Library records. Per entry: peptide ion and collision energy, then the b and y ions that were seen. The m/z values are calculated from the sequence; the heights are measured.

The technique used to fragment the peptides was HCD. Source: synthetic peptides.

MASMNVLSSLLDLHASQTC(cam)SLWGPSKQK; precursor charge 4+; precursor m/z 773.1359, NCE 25
[147.113, 109](y1) [203.085, 581](b2) [290.117, 332](b3) [294.179, 62](y5(2+)) [415.730, 74](y7(2+))
[535.200, 63](b5) [572.283, 58](y15(3+)) [587.351, 90](y5) [609.977, 93](y16(3+)) [634.269, 152](b6)
[644.373, 303](y6) [646.327, 71](y11(2+)) [648.320, 81](y17(3+)) [752.720, 212](y20(3+)) [753.872, 65](y13(2+))
[781.730, 486](y21(3+)) [789.391, 210](y14(2+)) [819.425, 999](y22(3+)) [830.452, 314](y7) [852.448, 199](y23(3+))
[857.920, 137](y15(2+)) [890.462, 311](y24(3+)) [914.462, 130](y16(2+)) [934.142, 209](y25(3+)) [963.153, 260](y26(3+))
[971.976, 245](y17(2+)) [986.832, 127](y27(3+)) [1028.518, 382](y18(2+)) [1085.060, 119](y19(2+)) [1128.576, 285](y20(2+))
[1172.092, 591](y21(2+)) [1228.634, 520](y22(2+)) [1335.189, 80](y24(2+))

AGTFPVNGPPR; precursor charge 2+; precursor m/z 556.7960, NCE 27
[129.066, 4](b2) [175.119, 9](y1) [230.114, 143](b3) [272.172, 6](y2) [368.709, 362](y7(2+))
[377.182, 39](b4) [426.246, 74](y4) [442.243, 200](y8(2+)) [474.235, 7](b5) [492.767, 8](y9(2+))
[521.277, 8](y10(2+)) [540.289, 102](y5) [573.303, 7](b6) [639.357, 59](y6) [687.346, 6](b7)
[736.410, 999](y7) [744.367, 5](b8) [883.478, 70](y8) [984.526, 6](y9) [1041.548, 4](y10)

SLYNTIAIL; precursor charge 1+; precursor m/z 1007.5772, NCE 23
[201.123, 11](b2) [245.186, 14](y2) [364.187, 22](b3) [429.307, 23](y4) [478.230, 77](b4)
[530.355, 36](y5) [579.277, 368](b5) [644.398, 35](y6) [692.361, 563](b6) [763.398, 968](b7)
[807.461, 40](y7) [876.483, 999](b8)

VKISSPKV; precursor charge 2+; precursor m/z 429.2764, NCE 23
[118.086, 38](y1) [228.171, 323](b2) [246.181, 16](y2) [306.689, 3](b6(2+)) [341.255, 92](b3)
[343.234, 106](y3) [370.737, 88](b7(2+)) [379.742, 435](y7(2+)) [428.287, 30](b4) [430.266, 70](y4)
[515.319, 34](b5) [517.298, 255](y5) [612.372, 48](b6) [630.382, 999](y6) [740.466, 46](b7)
[758.477, 88](y7)

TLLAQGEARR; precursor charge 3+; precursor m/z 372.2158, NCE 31
[175.119, 207](y1) [201.632, 24](y3(2+)) [215.139, 135](b2) [294.664, 20](y5(2+)) [358.694, 133](y6(2+))
[394.212, 368](y7(2+)) [450.754, 999](y8(2+)) [507.296, 107](y9(2+)) [588.321, 52](y5) [716.380, 27](y6)

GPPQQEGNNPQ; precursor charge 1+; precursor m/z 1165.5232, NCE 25
[508.251, 266](b5) [637.294, 361](b6) [658.279, 187](y6) [694.315, 120](b7) [786.338, 186](y7)
[808.358, 287](b8) [922.401, 999](b9) [1011.449, 364](y9) [1108.502, 87](y10)

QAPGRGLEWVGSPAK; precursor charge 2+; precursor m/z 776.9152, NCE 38
[147.113, 469](y1) [200.103, 87](b2) [218.150, 326](y2) [315.203, 999](y3) [402.235, 169](y4)
[459.256, 214](y5) [510.278, 58](b5) [558.325, 76](y6) [567.300, 80](b6) [677.367, 135](y13(2+))
[809.426, 297](b8) [995.506, 183](b9) [1094.574, 63](b10) [1151.596, 160](b11) [1238.628, 192](b12)
[1353.727, 117](y13)

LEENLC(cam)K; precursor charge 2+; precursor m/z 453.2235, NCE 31
[147.113, 143](y1) [243.134, 439](b2) [307.143, 490](y2) [372.177, 35](b3) [420.228, 156](y3)
[486.219, 50](b4) [534.270, 238](y4) [599.304, 22](b5) [663.313, 999](y5) [792.356, 743](y6)

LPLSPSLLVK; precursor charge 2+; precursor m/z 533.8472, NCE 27
[147.113, 29](y1) [211.144, 182](b2) [246.181, 17](y2) [324.228, 41](b3) [328.721, 21](y6(2+))
[359.265, 8](y3) [372.237, 3](y7(2+)) [411.260, 53](b4) [428.779, 7](y8(2+)) [472.349, 2](y4)
[477.305, 999](y9(2+)) [508.313, 1](b5) [559.381, 5](y5) [595.345, 4](b6) [656.434, 155](y6)
[708.429, 15](b7) [743.466, 230](y7) [821.513, 13](b8) [856.550, 213](y8) [920.582, 11](b9)
[953.603, 67](y9)

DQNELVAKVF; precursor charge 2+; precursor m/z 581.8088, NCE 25
[166.086, 816](y1) [244.093, 999](b2) [265.155, 531](y2) [282.181, 4](y5(2+)) [358.136, 223](b3)
[393.250, 461](y3) [449.735, 281](b8(2+)) [460.266, 42](y8(2+)) [464.287, 760](y4) [487.178, 522](b4)
[499.269, 252](b9(2+)) [524.295, 34](y9(2+)) [563.355, 588](y5) [600.262, 328](b5) [676.439, 521](y6)
[699.331, 386](b6) [770.368, 372](b7) [805.482, 186](y7) [898.463, 199](b8) [919.525, 524](y8)
[997.531, 404](b9)

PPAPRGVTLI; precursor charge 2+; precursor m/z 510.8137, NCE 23
[132.102, 120](y1) [195.113, 44](b2) [245.186, 66](y2) [266.150, 49](b3) [338.200, 19](b7(2+))
[346.234, 8](y3) [388.724, 56](b8(2+)) [413.761, 15](y8(2+)) [445.266, 483](b9(2+)) [462.287, 999](y9(2+))
[519.304, 24](b5) [675.394, 31](b7) [755.477, 135](y7) [776.441, 103](b8) [826.515, 142](y8)
[889.525, 169](b9) [923.567, 540](y9)

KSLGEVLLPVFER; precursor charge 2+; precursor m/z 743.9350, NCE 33
[175.119, 298](y1) [216.134, 168](b2) [304.162, 36](y2) [329.218, 133](b3) [386.240, 59](b4)
[451.230, 77](y3) [469.289, 19](b9(2+)) [515.282, 188](b5) [550.298, 28](y4) [614.351, 215](b6)
[647.351, 999](y5) [727.435, 184](b7) [760.435, 519](y6) [840.519, 192](b8) [873.519, 705](y7)
[972.588, 449](y8) [1036.640, 26](b10) [1101.630, 160](y9) [1158.652, 563](y10) [1271.736, 289](y11)
[1312.751, 10](b12) [1358.768, 310](y12)

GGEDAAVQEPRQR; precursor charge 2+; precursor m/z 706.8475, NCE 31
[175.119, 110](y1) [244.093, 28](b3) [303.178, 38](y2) [359.120, 64](b4) [407.220, 15](y6(2+))
[430.157, 54](b5) [456.754, 38](y7(2+)) [492.273, 40](y8(2+)) [501.194, 129](b6) [527.791, 999](y9(2+))
[556.331, 404](y4) [585.305, 203](y10(2+)) [600.262, 74](b7) [649.826, 24](y11(2+)) [678.337, 25](y12(2+))
[685.374, 50](y5) [728.321, 26](b8) [813.433, 68](y6) [857.364, 98](b9) [912.501, 35](y7)
[983.538, 32](y8) [1110.517, 34](b11) [1238.576, 54](b12)